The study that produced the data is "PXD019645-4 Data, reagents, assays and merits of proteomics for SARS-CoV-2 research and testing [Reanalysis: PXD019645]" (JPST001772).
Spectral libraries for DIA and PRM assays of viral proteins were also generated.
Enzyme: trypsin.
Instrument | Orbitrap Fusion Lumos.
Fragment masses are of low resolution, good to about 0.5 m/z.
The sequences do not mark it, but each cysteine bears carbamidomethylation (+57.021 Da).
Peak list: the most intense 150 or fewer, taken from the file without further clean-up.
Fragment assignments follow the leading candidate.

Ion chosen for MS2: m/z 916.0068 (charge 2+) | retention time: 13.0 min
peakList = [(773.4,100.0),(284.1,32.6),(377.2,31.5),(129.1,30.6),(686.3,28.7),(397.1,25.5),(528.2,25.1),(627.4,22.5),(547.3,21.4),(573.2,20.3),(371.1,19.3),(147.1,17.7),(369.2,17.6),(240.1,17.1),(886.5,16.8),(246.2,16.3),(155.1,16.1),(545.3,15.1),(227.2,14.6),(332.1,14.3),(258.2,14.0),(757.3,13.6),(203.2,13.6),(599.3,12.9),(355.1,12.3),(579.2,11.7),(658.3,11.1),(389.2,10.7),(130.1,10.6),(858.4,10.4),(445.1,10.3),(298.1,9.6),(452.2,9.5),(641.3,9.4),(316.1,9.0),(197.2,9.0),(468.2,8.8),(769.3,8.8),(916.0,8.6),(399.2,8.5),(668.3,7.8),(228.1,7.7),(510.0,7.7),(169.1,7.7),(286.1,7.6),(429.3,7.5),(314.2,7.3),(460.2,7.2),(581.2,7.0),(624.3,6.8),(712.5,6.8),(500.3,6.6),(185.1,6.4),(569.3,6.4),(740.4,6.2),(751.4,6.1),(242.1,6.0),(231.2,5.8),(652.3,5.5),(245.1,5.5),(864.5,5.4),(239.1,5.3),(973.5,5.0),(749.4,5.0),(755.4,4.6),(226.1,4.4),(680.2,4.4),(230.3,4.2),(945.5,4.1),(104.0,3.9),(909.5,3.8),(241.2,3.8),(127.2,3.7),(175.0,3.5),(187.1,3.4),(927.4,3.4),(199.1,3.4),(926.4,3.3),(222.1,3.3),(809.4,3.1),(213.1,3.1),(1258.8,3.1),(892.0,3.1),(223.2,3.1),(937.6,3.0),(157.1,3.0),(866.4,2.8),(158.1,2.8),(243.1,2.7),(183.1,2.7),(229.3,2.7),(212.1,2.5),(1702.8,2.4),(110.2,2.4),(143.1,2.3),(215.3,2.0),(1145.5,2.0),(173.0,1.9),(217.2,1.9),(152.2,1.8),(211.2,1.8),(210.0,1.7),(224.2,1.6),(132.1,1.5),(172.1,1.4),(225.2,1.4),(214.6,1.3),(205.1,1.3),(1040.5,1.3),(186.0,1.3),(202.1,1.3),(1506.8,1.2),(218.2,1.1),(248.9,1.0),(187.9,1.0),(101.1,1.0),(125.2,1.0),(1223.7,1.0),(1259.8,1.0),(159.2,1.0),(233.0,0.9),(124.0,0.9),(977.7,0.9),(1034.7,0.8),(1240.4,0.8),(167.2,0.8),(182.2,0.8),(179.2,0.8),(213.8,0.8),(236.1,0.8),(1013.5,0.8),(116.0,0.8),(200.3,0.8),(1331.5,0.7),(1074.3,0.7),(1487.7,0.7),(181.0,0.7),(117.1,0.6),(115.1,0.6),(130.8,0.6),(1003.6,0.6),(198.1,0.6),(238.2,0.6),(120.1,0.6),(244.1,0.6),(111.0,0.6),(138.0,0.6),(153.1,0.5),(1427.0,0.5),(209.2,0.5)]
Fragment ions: 147.1 is y1 +K | 246.2 is y2 +V | 377.2 is y3 +M | 547.3 is y5 +GI | 773.4 is y7 +PE | 886.5 is y8 +L | 973.5 is y9 +S | 1258.8 is y12 +LAT | 258.2 is b2 +KE | 389.2 is b3 +M | 460.2 is b4 +A | 573.2 is b5 +L | 686.3 is b6 +L | 757.3 is b7 +A | 858.4 is b8 +T | 945.5 is b9 +S | 129.1 is y1-H2O | 755.4 is y7-H2O | 240.1 is b2-H2O | 371.1 is b3-H2O | 668.3 is b6-H2O | 740.4 is b7-NH3 | 927.4 is b9-H2O | 230.3 is a2 | 545.3 is a5 | 658.3 is y6-H2O or a6 | 104.0 is immonium M | 1259.8 is y12 13C
Likeliest peptide: KEMALLATSLPEGIMVK (confidence 99%)
Molecular formula: C81H143N19O24S2
Precursor error: -0.2 ppm
Explained intensity: 43%
Cleavages seen: 13 of 16
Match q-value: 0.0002
Precursor neutral mass: 1829.999 Da